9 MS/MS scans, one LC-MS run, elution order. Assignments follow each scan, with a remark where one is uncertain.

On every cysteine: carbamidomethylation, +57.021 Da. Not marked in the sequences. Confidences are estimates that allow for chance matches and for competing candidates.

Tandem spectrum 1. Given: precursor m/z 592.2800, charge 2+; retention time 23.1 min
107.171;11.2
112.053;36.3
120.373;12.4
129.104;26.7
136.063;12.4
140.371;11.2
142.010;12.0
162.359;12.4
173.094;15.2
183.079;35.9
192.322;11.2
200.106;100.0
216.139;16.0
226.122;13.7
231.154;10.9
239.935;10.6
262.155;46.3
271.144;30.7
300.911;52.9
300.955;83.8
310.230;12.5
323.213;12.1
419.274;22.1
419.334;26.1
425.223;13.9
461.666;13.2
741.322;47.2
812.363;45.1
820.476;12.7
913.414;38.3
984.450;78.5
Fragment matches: 173.094 [internal AT], 183.079 [b2-NH3+], 200.106 [b2+], 262.155 [y2+], 271.144 [b3+], 425.223 [b5-H2O+], 741.322 [y7+], 812.363 [y8+], 913.414 [y9+], 984.450 [y10+]
Rank 1: AQATAGGYSDSR
Match probability: 90%
Calculated monoisotopic mass: 1182.5265 Da | Mass error: +16.0 ppm | Bonds covered: 5 of 11 | Neutral mass: 1182.545 Da

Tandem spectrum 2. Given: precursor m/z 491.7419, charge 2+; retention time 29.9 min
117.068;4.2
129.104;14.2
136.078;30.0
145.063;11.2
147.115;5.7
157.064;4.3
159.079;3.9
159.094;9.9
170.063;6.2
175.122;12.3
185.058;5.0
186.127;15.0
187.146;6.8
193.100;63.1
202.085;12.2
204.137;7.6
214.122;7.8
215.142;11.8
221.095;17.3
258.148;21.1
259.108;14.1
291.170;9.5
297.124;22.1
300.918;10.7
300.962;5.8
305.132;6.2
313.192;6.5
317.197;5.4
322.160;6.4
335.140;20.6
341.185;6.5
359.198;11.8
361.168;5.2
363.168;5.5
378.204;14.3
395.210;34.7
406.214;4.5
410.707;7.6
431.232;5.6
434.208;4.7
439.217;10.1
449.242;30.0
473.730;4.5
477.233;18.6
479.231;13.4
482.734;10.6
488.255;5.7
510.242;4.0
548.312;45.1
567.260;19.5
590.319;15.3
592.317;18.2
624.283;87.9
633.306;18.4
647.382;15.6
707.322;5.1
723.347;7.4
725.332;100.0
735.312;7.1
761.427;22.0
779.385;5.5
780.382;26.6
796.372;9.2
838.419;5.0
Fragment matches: 117.068 [a2+], 136.078 [immonium Y], 145.063 [b2+], 175.122 [y1+], 258.148 [b3+], 341.185 [b4-H2O+], 359.198 [b4+], 363.168 [y7++], 395.210 [y3+], 410.707 [y8-H2O++], 439.217 [y9-H2O++], 482.734 [precursor-H2O++], 510.242 [y4+], 567.260 [y5+], 624.283 [y6+], 707.322 [y7-H2O+], 725.332 [y7+], 838.419 [y8+]
Rank 1: SGLTGGDGYR
Match probability: 99%
Calculated monoisotopic mass: 981.4516 Da | Mass error: +18.0 ppm | Bonds covered: 7 of 9 | From protein: L-serine dehydratase (sdaAA, A0A1D2LXS2) | Neutral mass: 981.469 Da
Further peaks fit a co-eluting peptide: GYNVVASSGK/2 at m/z 491.26, with 147.115 [y1+], 204.137 [y2+], 221.095 [b2+], 291.170 [y3+], 335.140 [b3+], 378.204 [y4+], 434.208 [b4+], 449.242 [y5+], 548.312 [y6+], 647.382 [y7+], 761.427 [y8+]

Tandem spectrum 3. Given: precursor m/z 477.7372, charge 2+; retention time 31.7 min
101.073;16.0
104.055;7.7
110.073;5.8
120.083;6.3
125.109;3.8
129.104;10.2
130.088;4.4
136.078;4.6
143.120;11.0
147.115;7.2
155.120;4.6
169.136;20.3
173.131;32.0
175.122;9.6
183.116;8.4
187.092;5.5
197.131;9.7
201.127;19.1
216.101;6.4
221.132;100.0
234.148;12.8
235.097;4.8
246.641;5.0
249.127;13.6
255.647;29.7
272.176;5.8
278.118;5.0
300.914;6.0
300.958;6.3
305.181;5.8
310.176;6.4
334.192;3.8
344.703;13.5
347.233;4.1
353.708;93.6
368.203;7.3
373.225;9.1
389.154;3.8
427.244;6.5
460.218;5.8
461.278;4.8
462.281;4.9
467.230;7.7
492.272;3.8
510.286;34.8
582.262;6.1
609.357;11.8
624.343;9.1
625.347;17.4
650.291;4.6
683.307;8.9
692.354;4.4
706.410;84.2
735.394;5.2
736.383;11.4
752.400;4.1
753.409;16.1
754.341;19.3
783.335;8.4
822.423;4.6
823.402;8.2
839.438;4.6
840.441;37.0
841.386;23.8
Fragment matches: 136.078 [immonium Y], 173.131 [a2+], 175.122 [y1+], 183.116 [b2-H2O+], 201.127 [b2+], 467.230 [y3+], 582.262 [y4+], 683.307 [y5+], 754.341 [y6+], 841.386 [y7+]
Rank 1: LSATDYER
Match probability: 90%
Calculated monoisotopic mass: 953.4454 Da | Mass error: +15.1 ppm | Bonds covered: 6 of 7 | Neutral mass: 953.460 Da
Further peaks fit a co-eluting peptide: TFPVHTPR/2 at m/z 477.77, with 249.127 [b2+], 272.176 [y2+], 373.225 [y3+], 510.286 [y4+], 609.357 [y5+], 706.410 [y6+]

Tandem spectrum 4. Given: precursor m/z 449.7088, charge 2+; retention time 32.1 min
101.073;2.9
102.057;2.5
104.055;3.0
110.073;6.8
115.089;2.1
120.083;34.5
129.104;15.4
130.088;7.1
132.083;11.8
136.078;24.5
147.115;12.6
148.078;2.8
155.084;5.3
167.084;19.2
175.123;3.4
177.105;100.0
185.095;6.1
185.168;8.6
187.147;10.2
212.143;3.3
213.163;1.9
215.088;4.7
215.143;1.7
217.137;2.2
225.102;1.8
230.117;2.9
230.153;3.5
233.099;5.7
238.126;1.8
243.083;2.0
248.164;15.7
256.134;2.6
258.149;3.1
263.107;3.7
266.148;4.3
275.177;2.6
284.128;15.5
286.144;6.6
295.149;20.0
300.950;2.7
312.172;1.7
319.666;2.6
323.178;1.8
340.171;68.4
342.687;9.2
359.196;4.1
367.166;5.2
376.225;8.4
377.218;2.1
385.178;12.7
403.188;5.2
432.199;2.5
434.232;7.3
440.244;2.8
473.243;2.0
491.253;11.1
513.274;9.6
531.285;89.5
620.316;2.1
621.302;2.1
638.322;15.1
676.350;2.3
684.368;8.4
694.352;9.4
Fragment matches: 101.073 [immonium Q], 102.057 [a1+], 104.055 [immonium M], 120.083 [immonium F], 129.104 [y1-H2O+], 130.088 [y1-NH3+], 147.115 [y1+], 233.099 [a2+], 243.083 [b2-H2O+], 258.149 [y2-NH3+], 275.177 [y2+], 319.666 [y5++], 359.196 [y3-NH3+], 376.225 [y3+], 473.243 [y4-H2O+], 491.253 [y4+], 620.316 [y5-H2O+], 621.302 [y5-NH3+], 638.322 [y5+]
Rank 1: EMFDTQK
Match probability: 99%
Calculated monoisotopic mass: 897.3902 Da | Mass error: +14.3 ppm | Bonds covered: 5 of 6 | Neutral mass: 897.403 Da

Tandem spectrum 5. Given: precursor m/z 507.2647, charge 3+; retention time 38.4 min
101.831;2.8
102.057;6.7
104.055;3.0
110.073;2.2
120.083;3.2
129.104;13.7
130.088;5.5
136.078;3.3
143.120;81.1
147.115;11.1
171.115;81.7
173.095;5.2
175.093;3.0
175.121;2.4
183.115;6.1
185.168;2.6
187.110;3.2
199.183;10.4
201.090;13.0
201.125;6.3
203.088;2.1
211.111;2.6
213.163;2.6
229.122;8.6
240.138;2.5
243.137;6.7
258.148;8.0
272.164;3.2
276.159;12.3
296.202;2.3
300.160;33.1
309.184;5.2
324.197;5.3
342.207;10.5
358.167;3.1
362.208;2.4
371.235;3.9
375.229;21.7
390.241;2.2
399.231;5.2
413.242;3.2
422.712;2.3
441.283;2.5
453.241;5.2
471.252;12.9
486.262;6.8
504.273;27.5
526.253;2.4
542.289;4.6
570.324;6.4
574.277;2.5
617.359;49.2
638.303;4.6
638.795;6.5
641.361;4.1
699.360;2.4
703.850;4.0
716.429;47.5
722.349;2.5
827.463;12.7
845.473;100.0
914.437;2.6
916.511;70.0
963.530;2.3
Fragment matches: 102.057 [immonium E], 110.073 [immonium H], 120.083 [immonium F], 129.104 [y1-H2O+], 130.088 [y1-NH3+], 147.115 [y1+], 173.095 [y3-NH3++], 199.183 [a2+], 258.148 [y2-NH3+], 362.208 [y3+], 526.253 [y8++], 638.303 [y10-H2O++], 638.795 [y10-NH3++], 703.850 [y11++], 914.437 [y7+]
Rank 1: IIQNHFEEFSQK
Match probability: 90%
Calculated monoisotopic mass: 1518.7467 Da | Mass error: +16.8 ppm | Bonds covered: 5 of 11 | From protein: RNA polymerase sigma-54 factor (rpoN, A0A1D2LU76) | Neutral mass: 1518.772 Da

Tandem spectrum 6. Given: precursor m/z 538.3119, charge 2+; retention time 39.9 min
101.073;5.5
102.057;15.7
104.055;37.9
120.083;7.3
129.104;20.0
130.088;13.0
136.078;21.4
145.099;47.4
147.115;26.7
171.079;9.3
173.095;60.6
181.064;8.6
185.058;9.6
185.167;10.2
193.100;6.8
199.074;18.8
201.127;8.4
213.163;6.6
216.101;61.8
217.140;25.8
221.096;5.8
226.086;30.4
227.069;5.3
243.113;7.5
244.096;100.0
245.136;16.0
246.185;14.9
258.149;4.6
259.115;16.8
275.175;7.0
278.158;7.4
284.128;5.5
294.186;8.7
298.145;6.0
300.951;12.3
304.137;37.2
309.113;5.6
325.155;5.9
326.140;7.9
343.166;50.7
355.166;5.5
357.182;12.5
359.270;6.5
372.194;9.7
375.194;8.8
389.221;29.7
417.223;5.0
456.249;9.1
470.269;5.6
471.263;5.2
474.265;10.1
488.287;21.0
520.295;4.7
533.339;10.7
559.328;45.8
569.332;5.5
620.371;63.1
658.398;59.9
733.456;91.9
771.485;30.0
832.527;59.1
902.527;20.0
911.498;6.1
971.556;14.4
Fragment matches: 102.057 [immonium E], 129.104 [y1-H2O+], 130.088 [y1-NH3+], 147.115 [y1+], 185.167 [internal VI-CO], 201.127 [internal IS], 213.163 [internal VI], 216.101 [a2+], 226.086 [b2-H2O+], 227.069 [b2-NH3+], 244.096 [b2+], 246.185 [y2+], 325.155 [b3-H2O+], 326.140 [b3-NH3+], 343.166 [b3+], 359.270 [y3+], 375.194 [internal ISSS], 456.249 [b4+], 533.339 [y5+], 620.371 [y6+], 733.456 [y7+], 832.527 [y8+], 911.498 [b9-H2O+]
Rank 1: NEVISSSIVK
Match probability: 99%
Calculated monoisotopic mass: 1074.5921 Da | Mass error: +15.9 ppm | Bonds covered: 7 of 9 | From protein: Phosphopantetheine adenylyltransferase (coaD, A0A291C119) | Neutral mass: 1074.609 Da

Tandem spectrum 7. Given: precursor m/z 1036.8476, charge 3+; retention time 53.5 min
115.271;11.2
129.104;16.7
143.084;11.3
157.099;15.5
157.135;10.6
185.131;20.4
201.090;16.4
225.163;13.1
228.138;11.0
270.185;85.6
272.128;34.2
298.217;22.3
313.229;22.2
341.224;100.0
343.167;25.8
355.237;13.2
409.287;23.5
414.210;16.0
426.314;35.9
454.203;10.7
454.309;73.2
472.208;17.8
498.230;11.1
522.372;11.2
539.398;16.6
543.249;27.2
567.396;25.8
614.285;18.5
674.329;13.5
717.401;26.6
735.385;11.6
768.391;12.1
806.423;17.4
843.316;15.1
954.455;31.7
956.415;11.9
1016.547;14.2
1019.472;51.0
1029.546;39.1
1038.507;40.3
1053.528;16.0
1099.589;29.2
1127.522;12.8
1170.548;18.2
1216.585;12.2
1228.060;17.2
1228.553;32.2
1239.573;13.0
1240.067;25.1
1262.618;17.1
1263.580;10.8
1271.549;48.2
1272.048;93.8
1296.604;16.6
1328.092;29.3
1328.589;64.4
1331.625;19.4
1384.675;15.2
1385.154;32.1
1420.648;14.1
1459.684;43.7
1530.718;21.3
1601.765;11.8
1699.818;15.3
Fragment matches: 129.104 [a2+], 157.099 [b2+], 270.185 [b3+], 298.217 [internal LAL], 313.229 [a4+], 341.224 [b4+], 426.314 [a5+], 454.309 [b5+], 539.398 [a6+], 567.396 [b6+], 735.385 [y6+], 806.423 [y7+], 1170.548 [y22++], 1228.060 [y23++], 1228.553 [y23++ 13C], 1239.573 [y24-CH4SO++], 1240.067 [y24-CH4SO++ 13C], 1271.549 [y24++], 1272.048 [y24++ 13C], 1328.092 [y25++], 1328.589 [y25++ 13C], 1699.818 [y16+]
Rank 1: GVLALLSDSSEAEHPGYTSSDSVAAQEM(+15.99)LK
Match probability: 60%
Neutral mass: 3107.521 Da

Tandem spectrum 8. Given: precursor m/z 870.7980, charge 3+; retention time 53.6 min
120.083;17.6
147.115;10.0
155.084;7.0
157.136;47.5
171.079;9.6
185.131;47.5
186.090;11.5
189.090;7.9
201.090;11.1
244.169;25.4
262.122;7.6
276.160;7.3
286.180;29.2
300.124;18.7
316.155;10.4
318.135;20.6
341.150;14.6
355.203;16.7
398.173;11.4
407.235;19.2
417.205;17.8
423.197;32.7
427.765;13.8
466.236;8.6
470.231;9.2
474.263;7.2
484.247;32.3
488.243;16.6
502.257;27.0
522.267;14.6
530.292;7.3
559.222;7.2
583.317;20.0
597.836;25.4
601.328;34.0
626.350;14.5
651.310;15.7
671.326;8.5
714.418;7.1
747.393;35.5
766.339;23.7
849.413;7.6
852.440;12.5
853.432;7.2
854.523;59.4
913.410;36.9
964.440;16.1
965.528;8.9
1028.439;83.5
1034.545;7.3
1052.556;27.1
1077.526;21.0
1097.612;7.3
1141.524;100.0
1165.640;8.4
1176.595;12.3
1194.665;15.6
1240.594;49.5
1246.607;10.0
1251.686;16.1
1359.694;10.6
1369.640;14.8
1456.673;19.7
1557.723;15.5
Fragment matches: 186.090 [b2+], 427.765 [y7++], 597.836 [y11++], 626.350 [y12++], 854.523 [y7+], 1097.612 [y10+], 1194.665 [y11+], 1246.607 [b11+], 1251.686 [y12+], 1359.694 [b12+]
Rank 1: ANMYQSLHTTVIGPGGEPLEVQIR
Match probability: 90%
Calculated monoisotopic mass: 2609.3272 Da | Mass error: +17.2 ppm | Bonds covered: 6 of 23 | From protein: GTP pyrophosphokinase (rsh, A0A1D2KV69) | Neutral mass: 2609.372 Da
Further peaks fit a co-eluting peptide: AITSEVLDFDEVM(+15.99)EK/2 at m/z 871.42, with 147.115 [y1+], 185.131 [b2+], 276.160 [y2+], 286.180 [b3+], 423.197 [y3+], 502.257 [b5+], 522.267 [y4+], 601.328 [b6+], 651.310 [y5+], 714.418 [b7+], 766.339 [y6+], 913.410 [y7+], 1028.439 [y8+], 1141.524 [y9+], 1240.594 [y10+], 1369.640 [y11+], 1456.673 [y12+], 1557.723 [y13+]

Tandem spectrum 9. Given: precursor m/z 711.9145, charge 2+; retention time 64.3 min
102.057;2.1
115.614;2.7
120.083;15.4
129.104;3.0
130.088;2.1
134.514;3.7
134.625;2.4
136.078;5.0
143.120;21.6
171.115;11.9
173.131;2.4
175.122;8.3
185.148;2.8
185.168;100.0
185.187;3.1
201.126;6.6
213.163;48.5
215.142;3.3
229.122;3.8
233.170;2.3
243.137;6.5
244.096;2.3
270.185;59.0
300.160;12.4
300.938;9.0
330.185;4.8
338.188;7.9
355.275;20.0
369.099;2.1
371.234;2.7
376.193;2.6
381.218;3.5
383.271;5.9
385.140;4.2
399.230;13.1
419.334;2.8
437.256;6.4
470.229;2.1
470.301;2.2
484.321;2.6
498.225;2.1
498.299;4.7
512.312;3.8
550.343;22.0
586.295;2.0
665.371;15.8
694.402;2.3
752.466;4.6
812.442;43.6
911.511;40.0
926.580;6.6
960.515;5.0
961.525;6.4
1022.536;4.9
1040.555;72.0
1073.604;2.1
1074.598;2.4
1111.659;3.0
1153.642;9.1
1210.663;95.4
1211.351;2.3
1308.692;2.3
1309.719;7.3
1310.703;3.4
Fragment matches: 102.057 [immonium E], 120.083 [immonium F], 136.078 [immonium Y], 143.120 [internal GI-CO], 171.115 [internal GI], 175.122 [y1+], 185.168 [a2+], 201.126 [internal EV-CO], 213.163 [b2+], 215.142 [internal IE-CO], 229.122 [internal EV], 243.137 [internal IE], 270.185 [b3+], 300.160 [internal GIE], 338.188 [y2+], 355.275 [a4+], 376.193 [internal EVF], 383.271 [b4+], 399.230 [internal VGIE], 437.256 [y3+], 484.321 [a5+], 512.312 [b5+], 550.343 [y4+], 665.371 [y5+], 812.442 [y6+], 911.511 [y7+], 1022.536 [y8-H2O+], 1040.555 [y8+], 1153.642 [y9+], 1210.663 [y10+]
Rank 1: IVGIEVFDLVYR
Match probability: 99%
Calculated monoisotopic mass: 1421.7919 Da | Mass error: +15.9 ppm | Bonds covered: 10 of 11 | From protein: DUF2283 domain-containing protein (BTBSAS_180045, A0A1D2KW57) | Neutral mass: 1421.814 Da

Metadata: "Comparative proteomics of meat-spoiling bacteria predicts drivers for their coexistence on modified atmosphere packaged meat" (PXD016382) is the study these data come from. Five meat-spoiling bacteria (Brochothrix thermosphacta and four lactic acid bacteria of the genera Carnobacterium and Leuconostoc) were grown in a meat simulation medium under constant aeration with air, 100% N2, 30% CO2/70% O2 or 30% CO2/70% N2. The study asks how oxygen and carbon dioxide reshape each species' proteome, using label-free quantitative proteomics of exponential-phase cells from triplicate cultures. Cleavage enzyme: trypsin. Fragmentation by HCD; spectra measured on Q Exactive HF-X.